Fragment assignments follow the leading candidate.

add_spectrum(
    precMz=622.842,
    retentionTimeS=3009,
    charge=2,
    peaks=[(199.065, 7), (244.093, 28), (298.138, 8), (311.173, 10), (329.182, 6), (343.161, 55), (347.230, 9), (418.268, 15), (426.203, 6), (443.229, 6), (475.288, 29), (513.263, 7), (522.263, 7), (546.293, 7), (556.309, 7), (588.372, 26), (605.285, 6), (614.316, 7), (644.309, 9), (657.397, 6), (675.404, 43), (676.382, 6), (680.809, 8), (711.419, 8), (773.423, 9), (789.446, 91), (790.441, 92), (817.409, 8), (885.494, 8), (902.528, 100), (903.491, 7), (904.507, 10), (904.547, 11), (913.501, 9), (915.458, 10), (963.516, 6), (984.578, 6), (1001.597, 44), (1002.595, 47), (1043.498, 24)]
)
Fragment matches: y9 902.53 | y8 789.45 | b3 343.16 | y10 iso1 1002.60 | y10 1001.60 | y7 675.40 | y5 475.29 | b2 244.09 | y6 588.37 | y4 418.27 | y3 347.23 | y7-H2O 657.40 | y10-NH3 984.58 | internal SIGA 329.18
Potential peptides:
1) DQVINSIGALSK | 50%
2) DQVLNSIGALSK | 50%
These differ only by I and L, which have the same mass.
Measured neutral mass: 1243.669 Da

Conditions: Origin (species): Adineta vaga. Sample details: material: whole animal soluble protein extract. The protease here was trypsin. Source instrument: timsTOF Pro.